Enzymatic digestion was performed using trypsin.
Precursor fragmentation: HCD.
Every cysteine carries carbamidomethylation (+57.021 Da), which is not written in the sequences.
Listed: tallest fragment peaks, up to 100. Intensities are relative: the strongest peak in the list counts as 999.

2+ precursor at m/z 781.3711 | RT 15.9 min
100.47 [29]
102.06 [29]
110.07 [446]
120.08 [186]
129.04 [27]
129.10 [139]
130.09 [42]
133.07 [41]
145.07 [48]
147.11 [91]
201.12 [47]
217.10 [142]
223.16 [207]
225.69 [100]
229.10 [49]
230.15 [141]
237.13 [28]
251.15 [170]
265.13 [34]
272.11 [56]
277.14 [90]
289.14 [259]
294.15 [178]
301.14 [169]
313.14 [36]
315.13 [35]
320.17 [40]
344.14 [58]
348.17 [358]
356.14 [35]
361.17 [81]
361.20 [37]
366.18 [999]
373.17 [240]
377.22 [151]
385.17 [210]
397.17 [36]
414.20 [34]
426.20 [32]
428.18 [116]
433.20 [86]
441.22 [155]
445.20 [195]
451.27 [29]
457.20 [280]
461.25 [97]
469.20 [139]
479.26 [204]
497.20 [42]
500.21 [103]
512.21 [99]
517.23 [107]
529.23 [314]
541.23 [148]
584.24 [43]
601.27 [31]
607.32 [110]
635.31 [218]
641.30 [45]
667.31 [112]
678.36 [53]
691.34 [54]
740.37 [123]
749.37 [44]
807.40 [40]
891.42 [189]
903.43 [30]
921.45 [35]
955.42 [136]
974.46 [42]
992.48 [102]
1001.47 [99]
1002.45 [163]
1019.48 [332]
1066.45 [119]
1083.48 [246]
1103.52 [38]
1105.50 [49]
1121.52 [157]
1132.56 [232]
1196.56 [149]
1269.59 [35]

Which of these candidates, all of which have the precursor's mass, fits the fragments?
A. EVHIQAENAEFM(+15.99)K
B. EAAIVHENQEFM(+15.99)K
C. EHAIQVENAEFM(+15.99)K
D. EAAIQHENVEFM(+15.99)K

A, sequence EVHIQAENAEFM(+15.99)K. b and y ions matched: 16 for A, 5 for B, 9 for C and 5 for D.

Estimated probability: 99%
Peaks accounted for: b3 (366.18), imm. H (110.07), b3-H2O (348.17), y9-CH4SO (1019.48), y9 (1083.48), y10-CH4SO (1132.56), y11-CH4SO++ (635.31), int HI-CO (223.16), b4 (479.26), y8-CH4SO (891.42), imm. F (120.08), y2 (294.15), int HI (251.15), b10 (1121.52), y3 (441.22), y3-CH4SO (377.22), y10 (1196.56), y2-CH4SO (230.15), y1-H2O (129.10), y8 (955.42), y9-NH3 (1066.45), y11++ (667.31), b5 (607.32), b9 (992.48), b4-H2O (461.25), y1 (147.11), y6-CH4SO (691.34), b6 (678.36), a2 (201.12), y5 (641.30), precursor-CH4SO++ (749.37), b9-H2O (974.46), y1-NH3 (130.09), b7 (807.40), b10-H2O (1103.52), b8 (921.45), int AEN (315.13), b8-H2O (903.43), a4 (451.27), a1 (102.06), int VH (237.13)